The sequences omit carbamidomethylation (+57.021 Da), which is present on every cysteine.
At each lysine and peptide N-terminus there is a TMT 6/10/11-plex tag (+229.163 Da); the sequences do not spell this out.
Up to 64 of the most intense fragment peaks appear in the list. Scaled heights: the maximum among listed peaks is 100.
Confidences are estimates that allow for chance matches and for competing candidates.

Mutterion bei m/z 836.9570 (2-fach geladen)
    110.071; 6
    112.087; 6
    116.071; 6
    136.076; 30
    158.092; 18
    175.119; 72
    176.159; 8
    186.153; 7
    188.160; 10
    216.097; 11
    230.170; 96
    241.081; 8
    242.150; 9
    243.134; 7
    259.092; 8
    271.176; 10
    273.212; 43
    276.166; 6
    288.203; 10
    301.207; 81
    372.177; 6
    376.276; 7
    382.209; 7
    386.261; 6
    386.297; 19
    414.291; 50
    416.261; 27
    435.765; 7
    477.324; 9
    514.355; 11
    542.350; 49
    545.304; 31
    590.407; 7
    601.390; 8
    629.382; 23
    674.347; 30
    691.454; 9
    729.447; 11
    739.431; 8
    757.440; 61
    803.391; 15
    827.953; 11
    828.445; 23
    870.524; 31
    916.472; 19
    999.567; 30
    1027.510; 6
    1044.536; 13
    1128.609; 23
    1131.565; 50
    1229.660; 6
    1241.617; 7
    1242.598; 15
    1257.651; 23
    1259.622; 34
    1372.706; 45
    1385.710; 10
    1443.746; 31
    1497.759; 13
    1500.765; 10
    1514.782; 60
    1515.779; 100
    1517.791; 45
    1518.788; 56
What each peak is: 175.119 = y1 +R; 288.203 = y2 +L; 416.261 = y3 +Q; 545.304 = y4 +E; 674.347 = y5 +E; 803.391 = y6 +E; 916.472 = y7 +L; 1044.536 = y8 +Q; 1131.565 = y9 +S; 1259.622 = y10 +Q; 1372.706 = y11 +L; 301.207 = b1 +A; 414.291 = b2 +L; 542.350 = b3 +Q; 629.382 = b4 +S; 757.440 = b5 +Q; 870.524 = b6 +L; 999.567 = b7 +E; 1128.609 = b8 +E; 1257.651 = b9 +E; 1385.710 = b10 +Q; 158.092 = y1-NH3; 271.176 = y2-NH3; 1027.510 = y8-NH3; 1241.617 = y10-H2O; 1242.598 = y10-NH3; 739.431 = b5-H2O; 273.212 = a1; 386.297 = a2; 514.355 = a3; 601.390 = a4; 729.447 = a5; 1229.660 = a9; 827.953 = p-H2O++; 828.445 = p-NH3++; 216.097 = internal-QS; 241.081 = internal-EE-H2O; 242.150 = internal-LQ; 243.134 = internal-LE; 259.092 = internal-EE; 372.177 = internal-LEE; 112.087 = imm R-NH3; 230.170 = cleaved tag
Assignment: ALQSQLEEEQLR
Assignment confidence: almost certain
Mods: only the fixed ones; Molecular formula: C68[13C]4H122N19[15N]O25; Error: -0.0 ppm; Explained intensity: 71%; Backbone bonds with an ion: 11 of 11; Organism: Homo sapiens; Neutral mass: 1671.899 Da; Residues whose order the peaks leave open: none

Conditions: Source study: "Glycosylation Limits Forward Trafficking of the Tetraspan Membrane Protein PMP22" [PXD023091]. The sample analysed here came from Homo sapiens. Sample details: strain: HEK293; material: cell lysate; treatment: anti-myc co-immunoprecipitation (PMP22 bait); extract: anti-myc immunoprecipitate; method: TMT 6-plex, MudPIT LC-MS/MS. Enzyme used for proteolysis: trypsin. The experiment used HCD for fragmentation.